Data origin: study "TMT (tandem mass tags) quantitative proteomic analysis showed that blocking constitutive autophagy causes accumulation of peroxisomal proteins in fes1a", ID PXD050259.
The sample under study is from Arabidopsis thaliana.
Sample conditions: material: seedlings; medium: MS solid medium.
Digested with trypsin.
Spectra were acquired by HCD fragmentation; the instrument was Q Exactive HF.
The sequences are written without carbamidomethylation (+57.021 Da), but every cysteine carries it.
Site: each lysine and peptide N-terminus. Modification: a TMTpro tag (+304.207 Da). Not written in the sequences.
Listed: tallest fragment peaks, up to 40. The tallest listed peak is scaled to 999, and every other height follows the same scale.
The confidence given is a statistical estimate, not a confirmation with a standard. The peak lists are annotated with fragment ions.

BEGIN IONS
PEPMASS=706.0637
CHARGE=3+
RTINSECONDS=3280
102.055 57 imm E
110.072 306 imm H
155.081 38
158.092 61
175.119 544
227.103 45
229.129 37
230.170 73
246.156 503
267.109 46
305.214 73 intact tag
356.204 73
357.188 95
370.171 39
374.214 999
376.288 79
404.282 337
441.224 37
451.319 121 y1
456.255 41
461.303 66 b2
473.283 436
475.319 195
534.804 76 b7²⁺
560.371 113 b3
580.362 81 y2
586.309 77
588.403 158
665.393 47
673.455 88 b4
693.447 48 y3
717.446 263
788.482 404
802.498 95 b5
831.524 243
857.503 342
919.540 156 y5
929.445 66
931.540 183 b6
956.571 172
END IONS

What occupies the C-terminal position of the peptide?
Lysine, symbol K.

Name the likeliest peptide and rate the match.
GVVIEEHEPEIEK - probable

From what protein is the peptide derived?
BAG family molecular chaperone regulator 6 (BAG6, O82345), residues 124 to 136 (shared; other genes: 3).

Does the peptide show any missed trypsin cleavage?
None.